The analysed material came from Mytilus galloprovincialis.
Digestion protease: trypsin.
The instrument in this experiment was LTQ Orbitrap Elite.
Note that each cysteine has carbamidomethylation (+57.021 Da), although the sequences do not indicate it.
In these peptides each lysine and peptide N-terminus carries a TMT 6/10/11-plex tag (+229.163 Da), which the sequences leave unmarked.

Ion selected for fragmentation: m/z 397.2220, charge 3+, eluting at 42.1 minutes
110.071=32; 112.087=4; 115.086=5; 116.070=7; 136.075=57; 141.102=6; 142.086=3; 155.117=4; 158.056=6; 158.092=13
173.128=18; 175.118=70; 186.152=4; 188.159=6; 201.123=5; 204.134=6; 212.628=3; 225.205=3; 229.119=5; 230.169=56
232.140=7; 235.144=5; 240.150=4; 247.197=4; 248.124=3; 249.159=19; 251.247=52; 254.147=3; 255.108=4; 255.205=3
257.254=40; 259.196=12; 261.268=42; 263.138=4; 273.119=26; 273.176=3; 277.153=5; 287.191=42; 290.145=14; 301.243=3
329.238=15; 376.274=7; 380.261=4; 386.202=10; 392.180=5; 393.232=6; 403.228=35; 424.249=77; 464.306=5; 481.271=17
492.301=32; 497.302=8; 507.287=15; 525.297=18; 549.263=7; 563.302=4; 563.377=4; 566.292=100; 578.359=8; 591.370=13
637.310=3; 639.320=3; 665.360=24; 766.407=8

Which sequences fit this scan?
GHTVYLDR
Reliability: firm

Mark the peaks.
m/z 110.071: immonium H
m/z 112.087: immonium R-17
m/z 136.075: immonium Y
m/z 158.092: y1-17
m/z 173.128: internal TV-28
m/z 175.118: y1
m/z 201.123: internal TV
m/z 212.628: b2^2+
m/z 229.119: internal LD
m/z 230.169: tag ion
m/z 235.144: internal VY-28
m/z 249.159: internal YL-28
m/z 254.147: b3-18^2+
m/z 259.196: a1
m/z 263.138: internal VY
m/z 273.119: y2-17
m/z 277.153: internal YL
m/z 287.191: b1
m/z 290.145: y2
m/z 386.202: y3-17
m/z 392.180: internal YLD
m/z 403.228: y3
m/z 424.249: b2
m/z 497.302: a3
m/z 507.287: b3-18
m/z 525.297: b3
m/z 549.263: y4-17
m/z 566.292: y4
m/z 665.360: y5
m/z 766.407: y6

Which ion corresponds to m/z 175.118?
m/z 175.118: y1, the last residue (R), charge 1+.

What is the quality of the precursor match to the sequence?
The expected m/z is 397.2224, making the error -1.0 ppm.

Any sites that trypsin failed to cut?
No missed cleavages.